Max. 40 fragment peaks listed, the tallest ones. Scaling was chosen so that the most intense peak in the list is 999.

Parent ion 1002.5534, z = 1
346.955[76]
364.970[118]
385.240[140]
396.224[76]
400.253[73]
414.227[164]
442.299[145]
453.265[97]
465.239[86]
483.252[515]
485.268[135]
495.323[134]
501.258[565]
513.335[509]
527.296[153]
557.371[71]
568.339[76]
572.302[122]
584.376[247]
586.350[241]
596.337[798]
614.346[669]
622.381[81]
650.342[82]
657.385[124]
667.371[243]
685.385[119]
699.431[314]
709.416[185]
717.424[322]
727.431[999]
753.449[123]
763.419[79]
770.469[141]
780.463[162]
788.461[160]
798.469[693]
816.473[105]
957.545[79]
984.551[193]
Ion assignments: 717.424 (y6), 788.461 (y7), 414.227 (b4), 501.258 (b5), 614.346 (b6), 727.431 (b7), 798.469 (b8), 396.224 (b4-H2O), 483.252 (b5-H2O), 596.337 (b6-H2O), 709.416 (b7-H2O), 780.463 (b8-H2O), 586.350 (a6), 699.431 (a7), 770.469 (a8), 984.551 (precursor-H2O), 385.240 (internal-SLLA), 400.253 (internal-AKSL), 442.299 (internal-KSLL)
Potential peptides:
1. DVAKSLLAW, 0.99
Modifications: none | Molecular formula: C47H75N11O13 | Theoretical neutral mass: 1001.5546 Da | Precursor mass error: -8.4 ppm | Matched intensity: 70% | Bonds covered: 7 of 8 | Organism: Homo sapiens

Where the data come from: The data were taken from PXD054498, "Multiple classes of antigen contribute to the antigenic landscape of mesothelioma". The sample was obtained from Homo sapiens. Sample details: material: pleural effusion cells; clinical group: epithelioid malignant pleural mesothelioma; extract: HLA class I peptides (W6/32 immunoprecipitation). The peptides went into the measurement without being digested by a protease. The spectra were recorded on Bruker Daltonics timsTOF series.